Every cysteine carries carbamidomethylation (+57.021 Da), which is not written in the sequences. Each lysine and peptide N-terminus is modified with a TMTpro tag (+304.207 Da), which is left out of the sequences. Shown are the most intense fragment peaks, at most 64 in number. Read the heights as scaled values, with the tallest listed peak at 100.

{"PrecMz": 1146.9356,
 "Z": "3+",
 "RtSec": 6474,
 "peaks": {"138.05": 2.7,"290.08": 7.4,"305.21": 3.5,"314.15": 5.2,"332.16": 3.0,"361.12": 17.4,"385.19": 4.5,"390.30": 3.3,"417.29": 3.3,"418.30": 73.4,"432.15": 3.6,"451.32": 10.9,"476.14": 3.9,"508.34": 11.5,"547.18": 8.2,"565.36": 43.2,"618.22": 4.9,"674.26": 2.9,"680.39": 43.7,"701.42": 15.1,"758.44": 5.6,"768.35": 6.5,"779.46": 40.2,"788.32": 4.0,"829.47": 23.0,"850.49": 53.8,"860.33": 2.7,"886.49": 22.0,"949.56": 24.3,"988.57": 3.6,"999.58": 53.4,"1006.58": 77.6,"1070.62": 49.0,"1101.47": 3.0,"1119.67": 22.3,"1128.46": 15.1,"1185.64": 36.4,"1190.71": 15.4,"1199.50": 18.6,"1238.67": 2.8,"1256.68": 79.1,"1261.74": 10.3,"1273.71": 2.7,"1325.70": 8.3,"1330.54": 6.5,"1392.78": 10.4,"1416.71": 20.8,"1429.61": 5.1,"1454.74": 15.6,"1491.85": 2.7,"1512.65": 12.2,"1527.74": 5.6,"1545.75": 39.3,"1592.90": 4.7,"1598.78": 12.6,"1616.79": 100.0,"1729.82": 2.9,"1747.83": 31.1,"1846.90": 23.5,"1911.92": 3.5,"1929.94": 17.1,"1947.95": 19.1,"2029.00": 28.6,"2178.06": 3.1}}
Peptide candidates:
1) LPGEGAGLADACEAMVTVMAALGVAVDGGK (99%)
Formula: C135[13C]14H250N34[15N]4O47S3
Theoretical neutral mass: 3437.7854 Da
Precursor mass error: -0.1 ppm
Explained intensity: 89%
Species: Rattus norvegicus
Measured neutral mass: 3437.785 Da
Residues the ladder does not order: P2-E4
Peak identities: [(290.08, "CE internal"), (305.21, "cleaved tag"), (314.15, "MVT-18 internal"), (332.16, "MVT internal"), (361.12, "ACE internal"), (390.30, "a1"), (418.30, "b1"), (432.15, "ACEA internal"), (451.32, "y1"), (476.14, "DACE internal"), (508.34, "y2"), (565.36, "y3"), (680.39, "y4"), (701.42, "b4"), (758.44, "b5"), (779.46, "y5"), (829.47, "b6"), (850.49, "y6"), (886.49, "b7"), (949.56, "y7"), (988.57, "y8-18"), (999.58, "b8"), (1006.58, "y8"), (1070.62, "b9"), (1119.67, "y9"), (1185.64, "b10"), (1190.71, "y10"), (1238.67, "b11-18"), (1256.68, "b11"), (1261.74, "y11"), (1392.78, "y12"), (1416.71, "b12"), (1491.85, "y13"), (1527.74, "b13-18"), (1545.75, "b13"), (1592.90, "y14"), (1598.78, "b14-18"), (1616.79, "b14"), (1729.82, "b15-18"), (1747.83, "b15"), (1846.90, "b16"), (1929.94, "b17-18"), (1947.95, "b17"), (2029.00, "b18-18"), (2178.06, "b19")]

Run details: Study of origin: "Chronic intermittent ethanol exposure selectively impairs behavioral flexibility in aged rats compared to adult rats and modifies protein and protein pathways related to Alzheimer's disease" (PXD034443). Sample: Rattus norvegicus. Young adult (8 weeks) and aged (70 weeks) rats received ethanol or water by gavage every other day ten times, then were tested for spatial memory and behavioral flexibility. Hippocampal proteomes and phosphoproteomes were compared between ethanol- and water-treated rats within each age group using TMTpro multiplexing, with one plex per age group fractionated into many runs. Digest: trypsin. Instrument for these spectra: Q Exactive HF.